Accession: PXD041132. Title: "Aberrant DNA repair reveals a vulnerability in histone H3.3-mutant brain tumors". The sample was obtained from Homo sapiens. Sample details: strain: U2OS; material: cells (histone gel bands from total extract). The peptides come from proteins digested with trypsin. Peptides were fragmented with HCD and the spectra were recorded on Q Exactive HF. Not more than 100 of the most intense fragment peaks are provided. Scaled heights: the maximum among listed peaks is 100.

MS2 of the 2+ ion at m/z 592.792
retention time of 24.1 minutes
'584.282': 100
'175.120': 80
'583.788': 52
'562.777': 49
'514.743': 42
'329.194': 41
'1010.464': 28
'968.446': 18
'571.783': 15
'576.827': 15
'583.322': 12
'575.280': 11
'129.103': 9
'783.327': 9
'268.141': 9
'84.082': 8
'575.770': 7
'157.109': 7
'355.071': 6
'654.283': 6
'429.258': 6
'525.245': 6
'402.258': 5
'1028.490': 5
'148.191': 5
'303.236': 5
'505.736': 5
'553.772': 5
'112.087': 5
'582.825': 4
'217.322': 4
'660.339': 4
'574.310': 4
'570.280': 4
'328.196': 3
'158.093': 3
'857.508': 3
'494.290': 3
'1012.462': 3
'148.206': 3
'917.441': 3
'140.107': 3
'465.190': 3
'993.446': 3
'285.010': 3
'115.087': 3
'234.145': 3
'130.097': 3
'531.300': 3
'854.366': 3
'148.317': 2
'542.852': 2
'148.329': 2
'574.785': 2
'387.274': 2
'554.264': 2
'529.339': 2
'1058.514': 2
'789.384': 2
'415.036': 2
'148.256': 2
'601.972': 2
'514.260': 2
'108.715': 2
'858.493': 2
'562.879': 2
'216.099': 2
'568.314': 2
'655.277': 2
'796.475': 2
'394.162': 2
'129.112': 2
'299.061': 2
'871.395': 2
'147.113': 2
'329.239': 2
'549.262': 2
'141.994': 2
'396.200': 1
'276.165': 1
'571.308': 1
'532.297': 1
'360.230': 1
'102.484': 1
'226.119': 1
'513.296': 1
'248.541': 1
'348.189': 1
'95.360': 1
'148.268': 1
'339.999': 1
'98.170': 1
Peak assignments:
175.12 y1 +R
402.26 y3 +AR
531.30 y4 +E
660.34 y5 +E
789.38 y6 +E
917.44 y7 +Q
268.14 b2 +(pyro)-QR
396.20 b3 +Q
525.25 b4 +E
654.28 b5 +E
783.33 b6 +E
854.37 b7 +A
1010.46 b8 +R
505.74 b8^2+
157.11 y1-H2O
158.09 y1-NH3
513.30 y4-H2O
993.45 b8-NH3
583.79 precursor-H2O^2+
584.28 precursor-NH3^2+
112.09 imm R-NH3
129.11 imm R
Proposed peptide: (pyro)-QRQEEEARR - 99%
PTMs: cyclisation to pyroglutamate on the N-terminus
Chemical formula: C46H77N19O18
Monoisotopic mass: 1183.5694 Da
Intensity explained: 48%
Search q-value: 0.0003
Species: Homo sapiens
Measured neutral mass: 1183.569 Da
Residues whose order the peaks leave open: Q1-R2